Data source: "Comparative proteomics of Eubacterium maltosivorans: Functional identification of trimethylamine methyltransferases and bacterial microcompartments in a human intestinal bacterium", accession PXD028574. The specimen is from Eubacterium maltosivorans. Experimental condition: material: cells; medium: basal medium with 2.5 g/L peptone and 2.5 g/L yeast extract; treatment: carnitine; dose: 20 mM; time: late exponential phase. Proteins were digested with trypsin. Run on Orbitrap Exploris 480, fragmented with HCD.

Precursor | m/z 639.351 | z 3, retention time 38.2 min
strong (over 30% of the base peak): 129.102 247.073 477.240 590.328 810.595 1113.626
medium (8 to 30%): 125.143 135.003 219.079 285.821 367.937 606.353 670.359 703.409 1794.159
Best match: DMLALMKPEAIIINTSR, 0.90
Theoretical neutral mass: 1915.0271 Da | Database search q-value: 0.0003 | Precursor neutral mass: 1915.031 Da | Stretches of unproven order: D1-M2, L3-K7, P8-I11, N14-R17
Assigned peaks: a2 (219.079), b2 (247.073), y4 (477.240), y5 (590.328), y6 (703.409), y10 (1113.626)